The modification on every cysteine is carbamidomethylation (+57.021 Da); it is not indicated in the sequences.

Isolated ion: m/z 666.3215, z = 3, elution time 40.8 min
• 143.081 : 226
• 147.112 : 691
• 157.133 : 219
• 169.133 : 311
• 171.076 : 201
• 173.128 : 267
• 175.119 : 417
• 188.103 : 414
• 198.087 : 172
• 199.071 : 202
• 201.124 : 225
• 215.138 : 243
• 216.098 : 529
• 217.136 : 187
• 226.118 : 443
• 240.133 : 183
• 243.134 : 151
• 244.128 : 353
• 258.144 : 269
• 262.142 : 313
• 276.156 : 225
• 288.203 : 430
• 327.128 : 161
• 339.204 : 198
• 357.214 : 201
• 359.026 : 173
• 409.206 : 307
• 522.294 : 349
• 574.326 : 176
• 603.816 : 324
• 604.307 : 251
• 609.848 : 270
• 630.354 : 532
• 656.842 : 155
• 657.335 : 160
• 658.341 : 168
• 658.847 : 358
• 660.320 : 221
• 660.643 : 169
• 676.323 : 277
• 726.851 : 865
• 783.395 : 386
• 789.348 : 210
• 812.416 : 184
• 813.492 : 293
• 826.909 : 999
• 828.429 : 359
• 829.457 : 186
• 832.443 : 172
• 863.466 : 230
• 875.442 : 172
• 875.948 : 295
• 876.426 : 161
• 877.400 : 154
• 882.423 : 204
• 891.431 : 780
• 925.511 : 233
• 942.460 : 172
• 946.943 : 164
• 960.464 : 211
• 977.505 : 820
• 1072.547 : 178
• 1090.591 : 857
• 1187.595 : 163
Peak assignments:
y1 +K	147.11
y2 +E	276.16
y11^2+	676.32
y12^2+ +T	726.85
y13^2+ +L	783.40
y14^2+ +S	826.91
y15^2+ +E	891.43
b2 +NT	216.10
y2-H2O	258.14
y15-H2O^2+	882.42
b2-H2O	198.09
b2-NH3	199.07
b3-H2O	327.13
a2	188.10
precursor-H2O^3+	660.32
precursor-NH3^3+	660.64
Leading candidate: NTESLTTEENRGEFLEK
Match confidence: 90%
Error: +2.1 ppm; Bonds covered: 7 of 16; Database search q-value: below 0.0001; Measured neutral mass: 1995.943 Da; Order taken from the database: N1-T2, T7-L15

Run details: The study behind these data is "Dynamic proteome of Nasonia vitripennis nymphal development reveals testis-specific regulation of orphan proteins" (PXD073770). Organism of origin: Nasonia vitripennis. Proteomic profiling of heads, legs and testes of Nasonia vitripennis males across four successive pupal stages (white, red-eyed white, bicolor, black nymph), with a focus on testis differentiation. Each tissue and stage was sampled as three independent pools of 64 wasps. Digestion of the proteins employed trypsin. What were the spectra measured on? Q Exactive HF.